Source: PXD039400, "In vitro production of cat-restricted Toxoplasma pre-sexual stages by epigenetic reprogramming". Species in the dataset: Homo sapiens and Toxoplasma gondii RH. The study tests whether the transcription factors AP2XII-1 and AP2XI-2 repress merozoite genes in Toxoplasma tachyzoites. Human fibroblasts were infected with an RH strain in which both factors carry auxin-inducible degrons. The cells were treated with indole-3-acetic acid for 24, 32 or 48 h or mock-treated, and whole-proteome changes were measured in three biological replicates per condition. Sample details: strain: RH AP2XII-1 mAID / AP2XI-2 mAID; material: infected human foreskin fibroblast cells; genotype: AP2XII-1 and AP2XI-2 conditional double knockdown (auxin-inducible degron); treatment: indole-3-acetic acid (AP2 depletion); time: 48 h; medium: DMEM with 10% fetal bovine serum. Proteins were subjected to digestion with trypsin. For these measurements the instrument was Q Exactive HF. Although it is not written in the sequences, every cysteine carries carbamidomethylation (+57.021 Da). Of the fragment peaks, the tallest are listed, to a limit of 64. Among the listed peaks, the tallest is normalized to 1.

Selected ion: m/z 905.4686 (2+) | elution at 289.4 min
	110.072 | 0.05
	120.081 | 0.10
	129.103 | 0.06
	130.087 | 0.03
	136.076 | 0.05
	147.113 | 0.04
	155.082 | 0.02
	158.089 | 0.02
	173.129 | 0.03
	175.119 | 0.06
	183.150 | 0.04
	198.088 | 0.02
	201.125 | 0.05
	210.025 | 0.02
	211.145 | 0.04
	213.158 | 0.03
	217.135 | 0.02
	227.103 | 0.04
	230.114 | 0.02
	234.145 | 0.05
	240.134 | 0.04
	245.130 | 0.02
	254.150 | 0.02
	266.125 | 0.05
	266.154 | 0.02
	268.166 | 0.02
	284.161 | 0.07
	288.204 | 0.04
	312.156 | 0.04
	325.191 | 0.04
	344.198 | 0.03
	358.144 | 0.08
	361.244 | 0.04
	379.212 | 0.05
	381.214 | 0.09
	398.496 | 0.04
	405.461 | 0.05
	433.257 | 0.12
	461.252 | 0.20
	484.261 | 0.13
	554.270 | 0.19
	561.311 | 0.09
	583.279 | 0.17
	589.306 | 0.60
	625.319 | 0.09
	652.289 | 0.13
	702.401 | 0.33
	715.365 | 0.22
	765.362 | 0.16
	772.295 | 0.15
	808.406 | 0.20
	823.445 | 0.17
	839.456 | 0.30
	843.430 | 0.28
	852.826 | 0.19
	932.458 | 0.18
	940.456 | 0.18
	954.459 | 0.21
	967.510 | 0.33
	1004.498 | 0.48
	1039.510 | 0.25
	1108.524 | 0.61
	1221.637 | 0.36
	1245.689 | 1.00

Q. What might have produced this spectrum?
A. [Gln->pyro-Glu]-QLVHQIHQFLSDFSK
Conf.: 99%
Lower-ranked matches: n/a

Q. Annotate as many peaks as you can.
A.
147.11 y1
234.15 y2
381.21 y3
583.28 y5
843.43 y7
1221.64 y10
461.25 b4
589.31 b5
702.40 b6
839.46 b7
967.51 b8
484.26 b8(2+)
715.37 b12(2+)
129.10 y1-18
130.09 y1-17
954.46 y8-17
433.26 a4
173.13 internal-LS-28
201.13 internal-LS
213.16 internal-LV
266.13 internal-HQ
379.21 internal-HQI
110.07 immonium H
120.08 immonium F

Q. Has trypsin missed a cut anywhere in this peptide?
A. Missed cleavages: none.

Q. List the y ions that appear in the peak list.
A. y1, y2, y3, y5, y7 and y10.

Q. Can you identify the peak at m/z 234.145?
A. The peak at m/z 234.145 comes from y2, that is, the last 2 residues (SK), charge 1+.